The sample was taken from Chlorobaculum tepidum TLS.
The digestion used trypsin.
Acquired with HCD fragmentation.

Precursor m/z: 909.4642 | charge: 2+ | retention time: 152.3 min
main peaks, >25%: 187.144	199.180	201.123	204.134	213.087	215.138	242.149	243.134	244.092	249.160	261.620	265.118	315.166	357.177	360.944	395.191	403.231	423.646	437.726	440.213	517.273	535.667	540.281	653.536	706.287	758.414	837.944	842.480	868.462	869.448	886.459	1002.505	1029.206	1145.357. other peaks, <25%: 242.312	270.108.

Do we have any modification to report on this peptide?
Yes. Reportable: oxidation on M6.

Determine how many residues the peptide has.
Number of residues: 17.

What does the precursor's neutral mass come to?
The value is 1816.914 Da, the product of (m/z − 1.00728) and 2.

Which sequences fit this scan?
IENMAM[Oxidation]LLQGAINAQGK
Estimated probability: 0.95
Other contenders: IENM[Oxidation]AMLLQGAINAQGK, probability 0.05
Too few site-determining ions to place the modification firmly.

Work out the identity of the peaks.
204.134 (y2); 215.138 (a2); 242.149 (internal LQ); 243.134 (b2); 244.092 (internal EN); 315.166 (y3-17); 357.177 (b3); 403.231 (y4); 517.273 (y5); 706.287 (b6); 758.414 (y8); 868.462 (b8-64); 869.448 (y9-17)

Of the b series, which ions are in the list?
b2, b3 and b6.